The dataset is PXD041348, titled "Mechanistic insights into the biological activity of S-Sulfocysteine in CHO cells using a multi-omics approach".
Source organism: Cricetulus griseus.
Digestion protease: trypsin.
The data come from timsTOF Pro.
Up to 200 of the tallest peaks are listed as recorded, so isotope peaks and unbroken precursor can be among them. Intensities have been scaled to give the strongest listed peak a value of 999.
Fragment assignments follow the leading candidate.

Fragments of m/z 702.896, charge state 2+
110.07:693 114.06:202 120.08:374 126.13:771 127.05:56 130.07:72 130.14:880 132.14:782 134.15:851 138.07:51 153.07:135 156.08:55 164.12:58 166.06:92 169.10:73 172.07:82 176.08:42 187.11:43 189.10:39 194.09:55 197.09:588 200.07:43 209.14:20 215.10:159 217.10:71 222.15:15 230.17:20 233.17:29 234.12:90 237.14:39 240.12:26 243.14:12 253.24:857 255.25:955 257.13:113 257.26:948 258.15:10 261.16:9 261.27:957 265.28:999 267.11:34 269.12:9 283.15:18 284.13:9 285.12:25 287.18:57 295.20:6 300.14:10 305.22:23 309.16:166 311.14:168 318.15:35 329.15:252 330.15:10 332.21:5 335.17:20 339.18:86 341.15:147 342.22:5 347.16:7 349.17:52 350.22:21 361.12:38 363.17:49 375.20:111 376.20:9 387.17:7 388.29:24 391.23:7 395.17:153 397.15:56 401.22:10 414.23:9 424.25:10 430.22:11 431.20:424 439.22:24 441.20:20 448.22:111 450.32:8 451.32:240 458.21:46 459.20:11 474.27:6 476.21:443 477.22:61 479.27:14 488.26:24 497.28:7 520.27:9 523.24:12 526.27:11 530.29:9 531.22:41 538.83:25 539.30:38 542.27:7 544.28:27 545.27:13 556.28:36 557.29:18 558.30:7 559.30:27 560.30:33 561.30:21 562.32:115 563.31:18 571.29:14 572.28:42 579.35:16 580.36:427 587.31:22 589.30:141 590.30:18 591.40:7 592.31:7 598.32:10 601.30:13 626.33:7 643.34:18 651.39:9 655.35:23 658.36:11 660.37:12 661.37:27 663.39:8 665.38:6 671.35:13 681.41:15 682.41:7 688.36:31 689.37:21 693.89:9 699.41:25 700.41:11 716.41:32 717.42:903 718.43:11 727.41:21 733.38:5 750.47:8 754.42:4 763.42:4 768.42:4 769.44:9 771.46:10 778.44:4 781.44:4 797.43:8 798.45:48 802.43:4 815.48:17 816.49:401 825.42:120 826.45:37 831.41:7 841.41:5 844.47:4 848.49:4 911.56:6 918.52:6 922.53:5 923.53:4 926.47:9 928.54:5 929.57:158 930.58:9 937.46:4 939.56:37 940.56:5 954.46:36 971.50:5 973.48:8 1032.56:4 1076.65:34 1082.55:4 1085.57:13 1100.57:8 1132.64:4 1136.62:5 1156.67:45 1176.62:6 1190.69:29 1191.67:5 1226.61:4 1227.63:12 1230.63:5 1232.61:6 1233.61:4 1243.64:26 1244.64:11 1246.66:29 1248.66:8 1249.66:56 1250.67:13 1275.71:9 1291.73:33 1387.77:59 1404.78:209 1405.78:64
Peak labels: 451.32 (y1 +K(+304.21)), 580.36 (y2 +E), 717.42 (y3 +H), 816.49 (y4 +V), 929.57 (y5 +L), 1076.65 (y6 +F), 538.83 (y6^2), 1190.69 (y7 +N), 1291.73 (y8 +T), 114.06 (b1 +(+42.01)-A), 215.10 (b2 +T), 329.15 (b3 +N), 476.21 (b4 +F), 589.30 (b5 +L), 688.36 (b6 +V), 825.42 (b7 +H), 954.46 (b8 +E), 699.41 (y3-H2O), 911.56 (y5-H2O), 197.09 (b2-H2O), 311.14 (b3-H2O), 458.21 (b4-H2O), 571.29 (b5-H2O), 572.28 (b5-NH3), 187.11 (a2), 448.22 (a4), 561.30 (a5), 660.37 (a6), 797.43 (a7), 926.47 (a8), 693.89 (precursor-H2O^2), 1404.78 (precursor), 350.22 (LVH internal), 363.17 (TNF internal), 375.20 (NFL internal), 474.27 (NFLV internal), 110.07 (immonium H), 120.08 (immonium F), 305.22 (intact tag), 126.13 (reporter ion), 130.14 (reporter ion), 132.14 (reporter ion), 134.15 (reporter ion), 330.15 (b3 isotope), 376.20 (NFL internal isotope), 477.22 (b4 isotope), 590.30 (b5 isotope), 689.37 (b6 isotope), 700.41 (y3-H2O isotope), 930.58 (y5 isotope), 1405.78 (precursor isotope)
Top candidate: (+42.01)-ATNFLVHEK(+304.21)
Certainty: 0.99
PTMs: acetylation on the N-terminus and a TMTpro tag on K9; Elemental formula: C58[13C]7H102N14[15N]2O18; Theoretical neutral mass: 1403.7734 Da; Matched intensity: 52%; Bonds covered: 8 of 8; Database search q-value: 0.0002; Neutral mass: 1403.777 Da